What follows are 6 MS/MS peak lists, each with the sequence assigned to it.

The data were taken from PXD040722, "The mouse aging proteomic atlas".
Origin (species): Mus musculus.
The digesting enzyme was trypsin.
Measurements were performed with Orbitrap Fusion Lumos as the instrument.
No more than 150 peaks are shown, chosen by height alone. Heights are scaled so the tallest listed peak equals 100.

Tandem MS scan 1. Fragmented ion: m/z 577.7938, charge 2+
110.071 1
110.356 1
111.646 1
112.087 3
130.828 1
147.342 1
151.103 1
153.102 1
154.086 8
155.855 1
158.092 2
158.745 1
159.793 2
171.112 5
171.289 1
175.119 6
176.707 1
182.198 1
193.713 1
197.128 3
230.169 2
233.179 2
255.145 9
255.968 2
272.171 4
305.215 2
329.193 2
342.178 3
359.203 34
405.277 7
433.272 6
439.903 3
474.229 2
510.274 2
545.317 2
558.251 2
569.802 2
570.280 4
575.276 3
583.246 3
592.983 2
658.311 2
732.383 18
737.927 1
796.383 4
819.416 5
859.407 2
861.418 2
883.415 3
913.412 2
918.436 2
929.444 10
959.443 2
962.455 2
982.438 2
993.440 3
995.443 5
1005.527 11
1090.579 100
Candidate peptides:
  (+304.21)-QM(+15.99)TDSPR (confidence 0.99)
Mass error: +0.7 ppm; Intensity explained: 37%; Precursor neutral mass: 1153.573 Da; Stretches of unproven order: none
Peak labels:
- 359.20: y3
- 732.38: b4-64
- 255.15: y2-17
- 405.28: a1
- 175.12: y1
- 433.27: b1
- 819.42: b5-64
- 796.38: b4
- 272.17: y2
- 575.28: y5
- 112.09: Imm-R-17
- 883.42: b5
- 342.18: y3-17
- 658.31: y6-64
- 474.23: y4
- 158.09: y1-17
- 962.46: b6-18
- 558.25: y5-17
- 305.22: intact tag

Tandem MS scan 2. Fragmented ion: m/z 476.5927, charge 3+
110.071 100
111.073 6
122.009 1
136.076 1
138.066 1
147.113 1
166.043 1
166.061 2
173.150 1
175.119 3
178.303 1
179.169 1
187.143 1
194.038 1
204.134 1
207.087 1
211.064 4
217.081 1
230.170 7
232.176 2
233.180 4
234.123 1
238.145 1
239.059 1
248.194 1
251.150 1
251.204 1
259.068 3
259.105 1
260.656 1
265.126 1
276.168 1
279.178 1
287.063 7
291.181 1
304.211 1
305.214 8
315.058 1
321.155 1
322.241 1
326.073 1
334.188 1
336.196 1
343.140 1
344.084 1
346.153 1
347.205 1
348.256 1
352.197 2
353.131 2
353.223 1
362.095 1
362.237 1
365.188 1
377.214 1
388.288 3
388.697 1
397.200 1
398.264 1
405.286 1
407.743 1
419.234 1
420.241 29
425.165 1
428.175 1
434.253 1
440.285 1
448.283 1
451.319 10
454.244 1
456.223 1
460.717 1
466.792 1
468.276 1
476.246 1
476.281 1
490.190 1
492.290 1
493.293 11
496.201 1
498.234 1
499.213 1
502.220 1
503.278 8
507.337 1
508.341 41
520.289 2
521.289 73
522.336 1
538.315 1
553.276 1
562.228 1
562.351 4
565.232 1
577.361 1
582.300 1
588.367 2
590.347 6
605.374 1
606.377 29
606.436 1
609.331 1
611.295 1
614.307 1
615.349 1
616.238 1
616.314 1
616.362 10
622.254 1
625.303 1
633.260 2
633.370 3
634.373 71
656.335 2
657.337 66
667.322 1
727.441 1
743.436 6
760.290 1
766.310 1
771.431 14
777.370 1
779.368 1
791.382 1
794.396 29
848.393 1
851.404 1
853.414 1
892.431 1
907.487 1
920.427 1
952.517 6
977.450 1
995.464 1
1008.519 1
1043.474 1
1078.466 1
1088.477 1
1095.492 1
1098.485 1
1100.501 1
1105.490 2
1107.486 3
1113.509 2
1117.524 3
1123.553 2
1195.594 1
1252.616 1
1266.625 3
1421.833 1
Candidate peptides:
  [+304.2071]-DTIHC[+45.9877]GK[+304.2071] (confidence 0.90)
Precursor neutral mass: 1426.756 Da
Peak labels:
- 110.07: Imm-H
- 521.29: b2
- 634.37: b3
- 657.34: y3
- 508.34: y2
- 420.24: b1
- 606.38: a3
- 794.40: y4
- 771.43: b4
- 493.29: a2
- 616.36: b3-18
- 451.32: y1
- 503.28: b2-18
- 305.21: intact tag
- 287.06: HC[+45.9877] internal
- 111.07: Imm-H M+1
- 743.44: a4
- 259.07: HC[+45.9877]-28 internal
- 352.20: TIH internal
- 251.15: IH internal
- 977.45: b6
- 460.72: b5^2
- 920.43: b5
- 344.08: HC[+45.9877]G internal
- 907.49: y5
- 377.21: b4-18^2
- 777.37: y4-17
- 454.24: y5^2
- 892.43: a5
- 1008.52: y6
- 334.19: TIH-18 internal

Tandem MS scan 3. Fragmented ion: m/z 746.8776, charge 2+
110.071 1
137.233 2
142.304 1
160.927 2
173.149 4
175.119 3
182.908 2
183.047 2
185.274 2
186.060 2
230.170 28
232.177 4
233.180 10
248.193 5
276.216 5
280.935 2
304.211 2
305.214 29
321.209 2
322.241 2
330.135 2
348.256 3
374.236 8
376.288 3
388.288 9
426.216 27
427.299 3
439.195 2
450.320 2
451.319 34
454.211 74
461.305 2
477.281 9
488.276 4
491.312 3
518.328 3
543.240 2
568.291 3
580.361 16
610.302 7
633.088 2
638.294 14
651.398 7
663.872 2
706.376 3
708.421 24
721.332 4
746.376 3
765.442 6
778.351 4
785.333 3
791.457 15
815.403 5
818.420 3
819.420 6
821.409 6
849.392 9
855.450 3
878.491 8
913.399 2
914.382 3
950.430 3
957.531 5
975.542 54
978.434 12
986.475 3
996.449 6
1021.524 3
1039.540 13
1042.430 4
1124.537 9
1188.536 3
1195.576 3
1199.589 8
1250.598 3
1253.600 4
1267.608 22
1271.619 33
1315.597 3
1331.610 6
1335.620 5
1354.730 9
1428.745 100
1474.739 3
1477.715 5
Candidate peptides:
  [+304.2071]-C[+45.9877]PSM[+15.9949]GAEK[+304.2071] (confidence 0.90)
Precursor neutral mass: 1491.741 Da
Peak labels:
- 454.21: b1
- 975.54: y7-64
- 451.32: y1
- 305.21: intact tag
- 426.22: a1
- 708.42: y4
- 580.36: y2
- 791.46: y5-64
- 638.29: b3
- 1039.54: y7
- 978.43: b7-64
- 849.39: b6-64
- 878.49: y6-64
- 651.40: y3
- 610.30: a3
- 721.33: b4-64
- 1042.43: b7
- 778.35: b5-64
- 785.33: b4
- 855.45: y5
- 1021.52: y7-18
- 913.40: b6

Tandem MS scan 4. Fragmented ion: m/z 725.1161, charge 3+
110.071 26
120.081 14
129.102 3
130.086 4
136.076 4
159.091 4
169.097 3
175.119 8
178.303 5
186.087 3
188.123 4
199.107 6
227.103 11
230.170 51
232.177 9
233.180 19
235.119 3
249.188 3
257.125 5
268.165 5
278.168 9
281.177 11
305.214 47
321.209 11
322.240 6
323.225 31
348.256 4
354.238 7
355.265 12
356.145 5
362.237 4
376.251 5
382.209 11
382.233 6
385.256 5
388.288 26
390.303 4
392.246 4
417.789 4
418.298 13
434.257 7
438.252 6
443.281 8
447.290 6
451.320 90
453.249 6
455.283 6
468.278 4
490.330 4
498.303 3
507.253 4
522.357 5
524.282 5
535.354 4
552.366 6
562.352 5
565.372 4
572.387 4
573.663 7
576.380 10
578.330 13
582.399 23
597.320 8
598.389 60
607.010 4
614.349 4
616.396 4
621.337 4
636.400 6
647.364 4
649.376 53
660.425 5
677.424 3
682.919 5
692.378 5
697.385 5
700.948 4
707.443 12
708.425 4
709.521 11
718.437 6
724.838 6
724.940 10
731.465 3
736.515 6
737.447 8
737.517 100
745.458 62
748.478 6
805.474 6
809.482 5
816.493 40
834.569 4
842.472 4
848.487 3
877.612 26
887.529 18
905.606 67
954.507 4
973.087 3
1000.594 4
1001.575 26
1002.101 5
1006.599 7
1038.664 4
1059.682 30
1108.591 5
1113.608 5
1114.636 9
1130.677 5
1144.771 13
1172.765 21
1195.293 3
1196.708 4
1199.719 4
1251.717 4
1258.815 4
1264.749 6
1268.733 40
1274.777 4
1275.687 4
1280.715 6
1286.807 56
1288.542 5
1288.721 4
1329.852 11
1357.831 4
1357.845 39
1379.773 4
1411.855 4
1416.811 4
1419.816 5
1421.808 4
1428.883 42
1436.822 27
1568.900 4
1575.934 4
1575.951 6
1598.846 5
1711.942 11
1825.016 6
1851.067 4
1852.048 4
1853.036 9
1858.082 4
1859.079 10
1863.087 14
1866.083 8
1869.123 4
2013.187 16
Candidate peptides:
  (+304.21)-K(+304.21)PAPGLNAAFFK(+304.21) (confidence 0.99)
Mass error: +1.1 ppm; Intensity explained: 51%; Precursor neutral mass: 2172.326 Da; Stretches of unproven order: P4-G5
Peak labels:
- 737.52: b1
- 451.32: y1
- 905.61: b3
- 745.46: y3
- 598.39: y2
- 1286.81: b7
- 305.21: intact tag
- 1428.88: b9
- 1268.73: y9
- 816.49: y4
- 1357.85: b8
- 1059.68: b5
- 1436.82: y11
- 877.61: a3
- 1001.58: y6
- 1172.77: b6
- 887.53: y5
- 120.08: Imm-F
- 1144.77: a6
- 709.52: a1
- 382.21: PGLN internal
- 1329.85: a8
- 453.25: PGLNA internal
- 1575.95: b10
- 268.17: PGL internal
- 524.28: PGLNAA internal
- 257.13: NAA internal
- 1258.82: a7
- 417.79: b2^2
- 834.57: b2
- 1251.72: y9-17
- 1411.86: b9-17
- 186.09: NA internal
- 169.10: PA internal

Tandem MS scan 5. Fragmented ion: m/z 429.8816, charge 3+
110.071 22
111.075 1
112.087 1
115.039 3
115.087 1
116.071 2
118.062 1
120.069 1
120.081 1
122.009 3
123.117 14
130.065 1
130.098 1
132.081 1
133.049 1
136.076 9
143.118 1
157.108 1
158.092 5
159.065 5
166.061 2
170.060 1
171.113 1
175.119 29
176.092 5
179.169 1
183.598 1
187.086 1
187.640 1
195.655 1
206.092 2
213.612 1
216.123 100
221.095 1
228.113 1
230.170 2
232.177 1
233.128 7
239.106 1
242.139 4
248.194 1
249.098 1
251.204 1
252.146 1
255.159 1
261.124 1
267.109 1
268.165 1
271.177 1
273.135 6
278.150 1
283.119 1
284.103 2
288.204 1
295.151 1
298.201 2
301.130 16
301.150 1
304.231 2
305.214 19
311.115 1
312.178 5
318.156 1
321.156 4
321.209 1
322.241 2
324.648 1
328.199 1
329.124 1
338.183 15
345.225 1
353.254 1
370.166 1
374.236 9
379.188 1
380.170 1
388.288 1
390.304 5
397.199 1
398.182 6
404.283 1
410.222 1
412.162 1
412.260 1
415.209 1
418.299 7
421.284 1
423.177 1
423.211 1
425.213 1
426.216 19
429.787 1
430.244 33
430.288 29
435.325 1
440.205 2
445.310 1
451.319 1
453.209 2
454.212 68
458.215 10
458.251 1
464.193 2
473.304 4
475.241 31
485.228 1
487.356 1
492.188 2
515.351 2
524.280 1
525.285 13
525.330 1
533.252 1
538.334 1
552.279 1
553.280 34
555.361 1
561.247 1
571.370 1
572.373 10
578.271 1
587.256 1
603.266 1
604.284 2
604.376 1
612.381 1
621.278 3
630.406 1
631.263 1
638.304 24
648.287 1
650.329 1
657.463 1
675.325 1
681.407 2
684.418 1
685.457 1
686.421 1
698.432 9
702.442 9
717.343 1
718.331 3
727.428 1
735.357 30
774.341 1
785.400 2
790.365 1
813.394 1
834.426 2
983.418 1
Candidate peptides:
  [+304.2071]-C[+45.9877]VPYHYR (confidence 0.90)
Precursor neutral mass: 1286.623 Da
Peak labels:
- 454.21: b1
- 553.28: b2
- 475.24: y3
- 735.36: y5
- 175.12: y1
- 638.30: y4
- 110.07: Imm-H
- 305.21: intact tag
- 426.22: a1
- 301.13: YH internal
- 338.18: y2
- 525.29: a2
- 458.22: y3-17
- 136.08: Imm-Y
- 233.13: PY-28 internal
- 273.14: YH-28 internal
- 398.18: PYH internal
- 158.09: y1-17
- 321.16: y2-17
- 718.33: y5-17
- 621.28: y4-17
- 464.19: YHY internal
- 834.43: y6
- 785.40: a4
- 112.09: Imm-R-17
- 813.39: b4
- 157.11: y1-18
- 561.25: PYHY internal
- 261.12: PY internal
- 111.08: Imm-H M+1
- 650.33: b3

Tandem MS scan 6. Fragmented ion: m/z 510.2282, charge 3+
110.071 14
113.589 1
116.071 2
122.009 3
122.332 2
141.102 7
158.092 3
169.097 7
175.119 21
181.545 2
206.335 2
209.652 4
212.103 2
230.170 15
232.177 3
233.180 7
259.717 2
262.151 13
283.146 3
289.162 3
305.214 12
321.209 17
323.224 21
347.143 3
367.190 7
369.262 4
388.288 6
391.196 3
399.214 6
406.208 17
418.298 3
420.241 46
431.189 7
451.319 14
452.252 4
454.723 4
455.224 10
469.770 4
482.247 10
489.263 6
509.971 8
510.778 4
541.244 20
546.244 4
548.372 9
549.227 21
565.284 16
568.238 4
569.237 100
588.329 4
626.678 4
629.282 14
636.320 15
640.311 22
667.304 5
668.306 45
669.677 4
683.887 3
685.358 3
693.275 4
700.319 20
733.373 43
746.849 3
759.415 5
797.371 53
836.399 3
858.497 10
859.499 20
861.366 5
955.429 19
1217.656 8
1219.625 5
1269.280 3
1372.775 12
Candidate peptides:
  [+304.2071]-DC[+45.9877]VPAM[+15.9949]M[+15.9949]HSR (confidence 0.90)
Precursor neutral mass: 1527.663 Da
Peak labels:
- 569.24: b2
- 797.37: y7-64
- 420.24: b1
- 668.31: b3
- 640.31: a3
- 175.12: y1
- 541.24: a2
- 700.32: y6-64
- 110.07: Imm-H
- 629.28: y5-64
- 262.15: y2
- 305.21: intact tag
- 482.25: y4-64
- 431.19: y7^2
- 861.37: y7
- 546.24: y4
- 693.28: y5
- 158.09: y1-17
- 836.40: b5
- 347.14: y5^2